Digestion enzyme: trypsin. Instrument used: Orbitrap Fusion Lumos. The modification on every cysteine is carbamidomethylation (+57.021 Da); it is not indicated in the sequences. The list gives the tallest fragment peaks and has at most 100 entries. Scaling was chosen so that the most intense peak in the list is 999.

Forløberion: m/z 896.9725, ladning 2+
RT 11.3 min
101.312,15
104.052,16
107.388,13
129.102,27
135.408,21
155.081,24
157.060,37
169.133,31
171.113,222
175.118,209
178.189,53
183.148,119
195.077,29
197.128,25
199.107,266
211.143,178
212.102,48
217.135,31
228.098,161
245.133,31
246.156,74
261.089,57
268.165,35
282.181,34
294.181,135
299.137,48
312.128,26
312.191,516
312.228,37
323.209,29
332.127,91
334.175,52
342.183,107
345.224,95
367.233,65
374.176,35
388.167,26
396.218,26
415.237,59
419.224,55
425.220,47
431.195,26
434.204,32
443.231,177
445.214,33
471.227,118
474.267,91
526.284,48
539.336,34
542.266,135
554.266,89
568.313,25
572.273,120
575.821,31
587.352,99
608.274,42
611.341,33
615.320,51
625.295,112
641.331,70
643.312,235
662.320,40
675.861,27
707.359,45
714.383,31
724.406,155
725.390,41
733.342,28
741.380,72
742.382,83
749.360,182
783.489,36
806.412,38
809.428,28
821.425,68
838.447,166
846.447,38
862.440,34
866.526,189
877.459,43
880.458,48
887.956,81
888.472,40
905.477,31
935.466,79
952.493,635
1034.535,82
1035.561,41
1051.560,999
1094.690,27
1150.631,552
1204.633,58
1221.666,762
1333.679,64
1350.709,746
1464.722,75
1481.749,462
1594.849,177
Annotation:
m/z 175.118: y1+ +R
m/z 246.156: y2+ +A
m/z 345.224: y3+ +V
m/z 474.267: y4+ +E
m/z 587.352: y5+ +L
m/z 724.406: y6+ +H
m/z 838.447: y7+ +N
m/z 952.493: y8+ +N
m/z 1051.560: y9+ +V
m/z 526.284: y9++
m/z 1150.631: y10+ +V
m/z 575.821: y10++
m/z 1221.666: y11+ +A
m/z 611.341: y11++
m/z 1350.709: y12+ +E
m/z 675.861: y12++
m/z 1481.749: y13+ +M
m/z 741.380: y13++
m/z 846.447: y15++ +PL
m/z 199.107: b2+ +TP
m/z 312.191: b3+ +L
m/z 443.231: b4+ +M
m/z 572.273: b5+ +E
m/z 643.312: b6+ +A
m/z 742.382: b7+ +V
m/z 821.425: y7-NH3+
m/z 935.466: y8-NH3+
m/z 1034.535: y9-NH3+
m/z 1204.633: y11-NH3+
m/z 1333.679: y12-NH3+
m/z 1464.722: y13-NH3+
m/z 294.181: b3-H2O+
m/z 425.220: b4-H2O+
m/z 554.266: b5-H2O+
m/z 625.295: b6-H2O+
m/z 171.113: a2+
m/z 415.237: a4+
m/z 615.320: a6+
m/z 714.383: a7+
m/z 183.148: int. PL-CO
m/z 211.143: int. PL
m/z 217.135: int. LM-CO
m/z 245.133: int. LM
m/z 261.089: int. ME
m/z 332.127: int. MEA
m/z 342.183: int. PLM
m/z 374.176: int. LME
m/z 431.195: int. MEAV
m/z 471.227: int. PLME
m/z 542.266: int. PLMEA
m/z 641.331: int. PLMEAV
m/z 104.052: immonium M
Suggested sequence: TPLMEAVVNNHLEVAR (prob. 99%)
Mods: none | Molecular formula: C77H129N23O24S | Calculated mass: 1791.9302 Da | Share of listed intensity explained: 80% | Bond coverage: 15 of 15 | Observed mass: 1791.930 Da | Residues whose order the peaks leave open: none